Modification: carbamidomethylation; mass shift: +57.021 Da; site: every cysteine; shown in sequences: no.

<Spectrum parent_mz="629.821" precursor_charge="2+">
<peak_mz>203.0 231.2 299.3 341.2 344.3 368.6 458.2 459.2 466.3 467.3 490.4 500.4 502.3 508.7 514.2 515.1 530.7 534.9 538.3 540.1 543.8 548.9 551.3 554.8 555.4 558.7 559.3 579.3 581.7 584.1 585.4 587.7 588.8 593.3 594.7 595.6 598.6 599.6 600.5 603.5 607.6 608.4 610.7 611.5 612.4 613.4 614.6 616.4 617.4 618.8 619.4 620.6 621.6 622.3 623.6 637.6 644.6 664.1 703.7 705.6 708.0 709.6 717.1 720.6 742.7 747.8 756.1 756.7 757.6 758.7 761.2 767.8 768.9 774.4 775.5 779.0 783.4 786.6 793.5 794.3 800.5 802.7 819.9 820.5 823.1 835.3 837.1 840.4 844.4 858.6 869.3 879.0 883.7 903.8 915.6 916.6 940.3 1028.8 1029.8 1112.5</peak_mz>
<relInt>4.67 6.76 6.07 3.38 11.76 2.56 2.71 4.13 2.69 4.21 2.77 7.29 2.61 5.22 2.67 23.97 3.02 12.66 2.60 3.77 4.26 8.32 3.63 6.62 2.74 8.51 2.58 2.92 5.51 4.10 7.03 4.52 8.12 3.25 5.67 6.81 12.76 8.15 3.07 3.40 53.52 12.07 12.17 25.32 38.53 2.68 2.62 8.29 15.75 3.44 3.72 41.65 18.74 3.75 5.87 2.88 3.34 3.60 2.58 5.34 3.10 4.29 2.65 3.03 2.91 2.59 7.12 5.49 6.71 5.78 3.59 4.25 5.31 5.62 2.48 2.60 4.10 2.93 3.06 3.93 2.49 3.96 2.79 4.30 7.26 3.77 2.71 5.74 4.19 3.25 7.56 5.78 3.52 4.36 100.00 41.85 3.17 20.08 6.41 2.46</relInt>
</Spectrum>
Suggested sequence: VMIPDNVEVDK, probability 0.85
Modifications: none
Monoisotopic mass: 1257.6275 Da
Intensity explained: 32%
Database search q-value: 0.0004
Precursor neutral mass: 1257.627 Da
Labelled peaks:
y8	915.6
y8 M+1	916.6
precursor-H2O²⁺	620.6
y9²⁺	515.1
y9	1028.8
b3	344.3
b2	231.2
y9 M+1	1029.8
y4	490.4
y7-H2O	800.5
b10	1112.5

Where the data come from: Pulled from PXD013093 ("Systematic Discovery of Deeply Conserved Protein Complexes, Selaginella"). Sampled organism(s): Selaginella moellendorffii. Sample details: run type: fraction series; material: green tissue; extract: native protein extract, size exclusion chromatography; fraction: SEC fraction 33. Proteins were subjected to digestion with trypsin. Measurements were performed with Orbitrap Fusion Lumos as the instrument. Fragment masses are of low resolution, good to about 0.5 m/z.